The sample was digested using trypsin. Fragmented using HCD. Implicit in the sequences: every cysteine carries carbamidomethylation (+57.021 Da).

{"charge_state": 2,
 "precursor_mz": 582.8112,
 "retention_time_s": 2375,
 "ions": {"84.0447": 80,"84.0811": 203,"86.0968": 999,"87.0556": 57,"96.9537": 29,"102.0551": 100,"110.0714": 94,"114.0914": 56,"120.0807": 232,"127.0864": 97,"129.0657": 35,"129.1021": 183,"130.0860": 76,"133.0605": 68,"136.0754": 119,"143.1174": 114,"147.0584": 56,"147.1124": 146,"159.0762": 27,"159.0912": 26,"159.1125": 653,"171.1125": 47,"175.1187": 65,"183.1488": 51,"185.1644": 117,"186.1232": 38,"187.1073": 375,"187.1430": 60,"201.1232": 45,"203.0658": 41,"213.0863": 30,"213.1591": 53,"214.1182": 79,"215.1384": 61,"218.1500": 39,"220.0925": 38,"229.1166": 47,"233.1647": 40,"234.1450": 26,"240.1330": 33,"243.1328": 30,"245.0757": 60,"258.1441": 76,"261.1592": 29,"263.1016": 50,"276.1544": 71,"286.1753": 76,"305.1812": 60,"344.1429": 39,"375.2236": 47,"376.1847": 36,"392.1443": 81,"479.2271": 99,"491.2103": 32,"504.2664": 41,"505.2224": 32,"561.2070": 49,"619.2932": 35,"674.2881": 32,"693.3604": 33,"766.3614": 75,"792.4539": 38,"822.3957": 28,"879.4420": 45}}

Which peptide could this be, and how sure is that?
SVVLFDEVEK
How sure: 99%

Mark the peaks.
147.1124 -> y_1 +K | 276.1544 -> y_2 +E | 375.2236 -> y_3 +V | 504.2664 -> y_4 +E | 619.2932 -> y_5 +D | 766.3614 -> y_6 +F | 879.4420 -> y_7 +L | 187.1073 -> b_2 +SV | 286.1753 -> b_3 +V | 129.1021 -> y_1-H2O | 130.0860 -> y_1-NH3 | 258.1441 -> y_2-H2O | 159.1125 -> a_2 | 185.1644 -> internal-VL-CO | 201.1232 -> internal-EV-CO | 213.1591 -> internal-VL | 229.1166 -> internal-EV | 233.1647 -> internal-LF-CO | 245.0757 -> internal-DE | 261.1592 -> internal-LF | 263.1016 -> internal-FD | 344.1429 -> internal-DEV | 376.1847 -> internal-LFD | 392.1443 -> internal-FDE | 491.2103 -> internal-FDEV | 84.0447 -> imm. E-H2O | 84.0811 -> imm. K-NH3 | 86.0968 -> imm. L/I | 102.0551 -> imm. E | 120.0807 -> imm. F

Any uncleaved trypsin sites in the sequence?
No.

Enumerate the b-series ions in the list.
b2 and b3.

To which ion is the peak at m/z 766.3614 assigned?
Peak m/z 766.3614 -> y_6: the last 6 residues (FDEVEK), charge 1+.

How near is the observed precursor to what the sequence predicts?
The calculated m/z is 582.8110, so the error is +0.4 ppm.